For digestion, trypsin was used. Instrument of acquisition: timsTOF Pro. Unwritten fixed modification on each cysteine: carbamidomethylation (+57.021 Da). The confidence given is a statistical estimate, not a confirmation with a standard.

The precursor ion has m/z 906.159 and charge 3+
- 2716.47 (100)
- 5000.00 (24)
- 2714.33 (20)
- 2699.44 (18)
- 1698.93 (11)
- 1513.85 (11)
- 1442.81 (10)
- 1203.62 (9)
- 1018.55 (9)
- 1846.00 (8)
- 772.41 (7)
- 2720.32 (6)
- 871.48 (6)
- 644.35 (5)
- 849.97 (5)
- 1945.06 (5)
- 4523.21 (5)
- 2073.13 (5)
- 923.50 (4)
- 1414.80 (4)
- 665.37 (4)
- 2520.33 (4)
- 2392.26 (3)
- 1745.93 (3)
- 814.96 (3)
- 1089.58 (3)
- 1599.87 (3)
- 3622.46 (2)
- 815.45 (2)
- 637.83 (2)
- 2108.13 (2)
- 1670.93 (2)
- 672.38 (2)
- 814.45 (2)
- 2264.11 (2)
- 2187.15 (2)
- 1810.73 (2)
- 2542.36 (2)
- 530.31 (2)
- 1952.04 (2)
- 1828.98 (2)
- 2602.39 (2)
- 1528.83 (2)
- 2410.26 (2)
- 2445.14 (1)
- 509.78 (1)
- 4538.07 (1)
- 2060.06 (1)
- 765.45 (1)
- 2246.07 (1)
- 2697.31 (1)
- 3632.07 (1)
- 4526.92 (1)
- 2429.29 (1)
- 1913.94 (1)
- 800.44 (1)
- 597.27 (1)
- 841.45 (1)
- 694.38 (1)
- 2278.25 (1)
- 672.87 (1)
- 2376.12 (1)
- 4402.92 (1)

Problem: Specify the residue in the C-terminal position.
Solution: Arginine, i.e. R.

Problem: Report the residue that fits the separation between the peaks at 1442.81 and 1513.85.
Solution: Observed 71.04, residue mass 71.04, matched to alanine (A).

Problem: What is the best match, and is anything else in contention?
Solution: VPQNGIRPPGIEALANAFVQNQNLR (confident, 99%)

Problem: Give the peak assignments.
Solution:
mz,ion
509.78,y8(2+)
530.31,y4
637.83,y11(2+)
644.35,y5
665.37,b13(2+)
694.38,y12(2+)
765.45,b7
772.41,y6
814.45,b16(2+)
814.96,b16(2+) M+1
841.45,b17-NH3(2+)
849.97,b17(2+)
871.48,y7
923.50,b18(2+)
1018.55,y8
1089.58,y9
1203.62,y10
1442.81,b14
1513.85,b15
1670.93,a17
1698.93,b17
1828.98,b18-NH3
1846.00,b18
1945.06,b19
1952.04,y18
2073.13,b20
2108.13,y19
2187.15,b21
2278.25,y21
2392.26,y22
2429.29,b23
2520.33,y23
2542.36,b24
2716.47,precursor

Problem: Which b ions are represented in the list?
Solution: b7, b13, b14, b15, b16, b17, b18, b19, b20, b21, b23 and b24.

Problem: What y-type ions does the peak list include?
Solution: y4, y5, y6, y7, y8, y9, y10, y11, y12, y18, y19, y21, y22 and y23.

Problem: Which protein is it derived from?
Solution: PI-PLC Y-box domain-containing protein (JYZ213_LOCUS31629, A0A815CUB0, Adineta steineri), residues 205 to 229 (other genes whose proteins hold it: 1).